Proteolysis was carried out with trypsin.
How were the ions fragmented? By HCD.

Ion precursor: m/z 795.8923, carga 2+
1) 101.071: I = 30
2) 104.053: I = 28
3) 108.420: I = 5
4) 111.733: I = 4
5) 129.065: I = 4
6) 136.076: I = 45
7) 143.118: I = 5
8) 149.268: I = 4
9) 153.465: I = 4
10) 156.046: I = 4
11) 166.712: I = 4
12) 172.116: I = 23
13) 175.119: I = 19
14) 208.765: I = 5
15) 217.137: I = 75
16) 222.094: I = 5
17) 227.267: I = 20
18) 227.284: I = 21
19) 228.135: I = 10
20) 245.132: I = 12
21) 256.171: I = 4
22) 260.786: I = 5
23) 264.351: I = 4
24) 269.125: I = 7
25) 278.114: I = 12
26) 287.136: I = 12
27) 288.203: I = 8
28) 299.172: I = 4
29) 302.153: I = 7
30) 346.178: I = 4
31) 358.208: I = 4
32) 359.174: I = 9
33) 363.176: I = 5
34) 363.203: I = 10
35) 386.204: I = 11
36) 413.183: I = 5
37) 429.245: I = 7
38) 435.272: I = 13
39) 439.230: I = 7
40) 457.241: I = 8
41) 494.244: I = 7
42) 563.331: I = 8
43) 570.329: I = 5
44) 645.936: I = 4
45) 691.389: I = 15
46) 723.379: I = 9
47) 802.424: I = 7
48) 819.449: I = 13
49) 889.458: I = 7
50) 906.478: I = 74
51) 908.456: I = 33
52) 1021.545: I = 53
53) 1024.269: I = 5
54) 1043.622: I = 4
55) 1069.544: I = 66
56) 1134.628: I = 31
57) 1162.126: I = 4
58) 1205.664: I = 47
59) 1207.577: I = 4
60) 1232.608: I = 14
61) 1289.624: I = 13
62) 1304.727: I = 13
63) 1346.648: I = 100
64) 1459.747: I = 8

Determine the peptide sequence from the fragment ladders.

The precursor ion (m/z 795.8923, charge 2+) has a neutral mass of 1589.770 Da.

y series (read from the C-terminus; start 19.018, water plus a proton):
y1 175.119: +156.101 = R
y2 288.203: +113.084 = L/I
y3 435.272: +147.069 = F
y4 563.331: +128.059 = Q
y5 691.389: +128.058 = Q
y6 819.449: +128.060 = Q
y7 906.478: +87.029 = S
y8 1069.544: +163.066 = Y
y9 1232.608: +163.064 = Y
y10 1289.624: +57.016 = G
y11 1346.648: +57.024 = G
What remains between the final y ion and the whole peptide (MH+)? 244.13 = maybe F + P, or L/I + M; order not shown

Reading the b ions from the N-terminus, with a proton (1.007) as the start:
b2 245.132: +244.125 = maybe F + P, or L/I + M; order not shown
b3 302.153: +57.021 = G
b4 359.174: +57.021 = G

That gives <gap 244.125>GGYYSQQQFLR; these steps do not settle the rest. L = Leu or Ile.

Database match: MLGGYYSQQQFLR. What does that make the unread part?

ML accounts for the 244.125 gap (calc. 244.125).
Its calculated mass is 1589.766 Da, and the precursor gives 1589.770.

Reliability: near certain
Assigned peaks: 175.119 [y1], 288.203 [y2], 435.272 [y3], 563.331 [y4], 691.389 [y5], 819.449 [y6], 906.478 [y7], 1069.544 [y8], 1232.608 [y9], 1289.624 [y10], 1346.648 [y11], 245.132 [b2], 302.153 [b3], 359.174 [b4], 802.424 [y6-NH3], 889.458 [y7-NH3], 217.137 [a2], 228.135 [LGG internal], 278.114 [GGY internal], 101.071 [imm(Q)], 104.053 [imm(M)], 136.076 [imm(Y)]